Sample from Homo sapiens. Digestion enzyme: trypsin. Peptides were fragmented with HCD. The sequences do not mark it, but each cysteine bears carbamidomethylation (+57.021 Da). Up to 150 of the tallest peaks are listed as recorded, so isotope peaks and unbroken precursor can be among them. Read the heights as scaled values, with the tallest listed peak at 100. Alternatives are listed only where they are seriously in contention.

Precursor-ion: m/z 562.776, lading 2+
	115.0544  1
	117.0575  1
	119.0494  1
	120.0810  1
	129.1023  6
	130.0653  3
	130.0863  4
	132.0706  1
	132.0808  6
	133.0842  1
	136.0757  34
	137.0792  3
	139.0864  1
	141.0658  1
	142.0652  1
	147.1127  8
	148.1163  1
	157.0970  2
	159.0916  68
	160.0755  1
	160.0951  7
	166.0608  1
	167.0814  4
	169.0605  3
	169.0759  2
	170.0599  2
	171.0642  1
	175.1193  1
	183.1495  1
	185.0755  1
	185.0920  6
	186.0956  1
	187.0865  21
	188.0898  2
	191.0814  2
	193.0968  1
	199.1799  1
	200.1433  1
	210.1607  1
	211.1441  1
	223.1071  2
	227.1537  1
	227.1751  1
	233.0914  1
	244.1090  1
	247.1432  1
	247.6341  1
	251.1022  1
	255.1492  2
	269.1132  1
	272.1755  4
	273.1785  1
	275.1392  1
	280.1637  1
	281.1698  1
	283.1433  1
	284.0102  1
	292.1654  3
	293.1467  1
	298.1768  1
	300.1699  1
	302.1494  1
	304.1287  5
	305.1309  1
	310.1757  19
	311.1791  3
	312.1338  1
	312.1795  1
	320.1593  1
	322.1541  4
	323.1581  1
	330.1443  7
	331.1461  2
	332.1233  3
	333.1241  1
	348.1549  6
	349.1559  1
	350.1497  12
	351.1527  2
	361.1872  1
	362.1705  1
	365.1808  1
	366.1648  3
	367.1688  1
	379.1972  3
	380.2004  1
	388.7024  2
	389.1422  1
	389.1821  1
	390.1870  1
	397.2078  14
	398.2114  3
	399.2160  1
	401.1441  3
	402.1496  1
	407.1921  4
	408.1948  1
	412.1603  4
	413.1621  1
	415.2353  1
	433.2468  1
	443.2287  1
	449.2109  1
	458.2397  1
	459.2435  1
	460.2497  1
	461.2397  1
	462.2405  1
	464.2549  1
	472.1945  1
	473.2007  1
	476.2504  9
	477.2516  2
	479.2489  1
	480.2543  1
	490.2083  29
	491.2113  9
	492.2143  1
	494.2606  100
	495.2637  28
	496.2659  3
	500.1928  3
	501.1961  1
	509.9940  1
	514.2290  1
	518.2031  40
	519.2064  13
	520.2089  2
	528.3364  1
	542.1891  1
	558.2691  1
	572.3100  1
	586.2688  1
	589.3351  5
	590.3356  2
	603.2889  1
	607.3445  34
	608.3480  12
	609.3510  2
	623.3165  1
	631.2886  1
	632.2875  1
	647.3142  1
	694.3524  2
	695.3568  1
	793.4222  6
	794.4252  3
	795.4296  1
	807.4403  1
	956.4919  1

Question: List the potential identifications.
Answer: [Gln->pyro-Glu]-QGYWLPSYK - 0.99

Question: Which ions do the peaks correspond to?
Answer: 129.1023 [y1-H2O]; 130.0863 [y1-NH3]; 136.0757 [Y immonium]; 137.0792 [Y immonium M+1]; 141.0658 [a2]; 147.1127 [y1]; 148.1163 [y1 M+1]; 157.0970 [int. PS-CO]; 159.0916 [W immonium]; 160.0951 [W immonium M+1]; 167.0814 [int. PS-H2O]; 169.0605 [b2]; 183.1495 [int. LP-CO]; 185.0920 [int. PS]; 186.0956 [int. PS M+1]; 211.1441 [int. LP]; 223.1071 [int. SY-CO]; 233.0914 [int. SY-H2O]; 247.6341 [y4 2+]; 251.1022 [int. SY]; 272.1755 [int. WL-CO]; 273.1785 [int. WL-CO M+1]; 280.1637 [int. LPS-H2O]; 281.1698 [int. LPS-H2O M+1]; 292.1654 [y2-H2O]; 293.1467 [y2-NH3]; 298.1768 [int. LPS]; 300.1699 [int. WL]; 304.1287 [a3]; 305.1309 [a3 M+1]; 310.1757 [y2]; 311.1791 [y2 M+1]; 312.1795 [y2 M+2]; 322.1541 [int. YW-CO]; 323.1581 [int. YW-CO M+1]; 330.1443 [int. PSY-H2O]; 331.1461 [int. PSY-H2O M+1]; 332.1233 [b3]; 333.1241 [b3 M+1]; 348.1549 [int. PSY]; 349.1559 [int. PSY M+1]; 350.1497 [int. YW]; 351.1527 [int. YW M+1]; 379.1972 [y3-H2O]; 380.2004 [y3-H2O M+1]; 388.7024 [y6-NH3 2+]; 397.2078 [y3]; 398.2114 [y3 M+1]; 399.2160 [y3 M+2]; 461.2397 [int. LPSY]; 462.2405 [int. LPSY M+1]; 476.2504 [y4-H2O]; 477.2516 [y4-H2O M+1]; 490.2083 [a4]; 491.2113 [a4 M+1]; 492.2143 [a4 M+2]; 494.2606 [y4]; 495.2637 [y4 M+1]; 496.2659 [y4 M+2]; 500.1928 [b4-H2O]; 501.1961 [b4-H2O M+1]; 518.2031 [b4]; 519.2064 [b4 M+1]; 520.2089 [b4 M+2]; 589.3351 [y5-H2O]; 590.3356 [y5-H2O M+1]; 603.2889 [a5]; 607.3445 [y5]; 608.3480 [y5 M+1]; 609.3510 [y5 M+2]; 631.2886 [b5]; 632.2875 [b5 M+1]; 793.4222 [y6]; 794.4252 [y6 M+1]; 795.4296 [y6 M+2]; 956.4919 [y7]

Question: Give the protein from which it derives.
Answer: Ankyrin repeat and SOCS box protein 4 (ASB4, Q9Y574), residues 62 to 70.

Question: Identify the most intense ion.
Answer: Ion y4 is the peak at m/z 494.2606: the last 4 residues (PSYK), charge 1+.

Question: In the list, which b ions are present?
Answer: b2, b3, b4 and b5.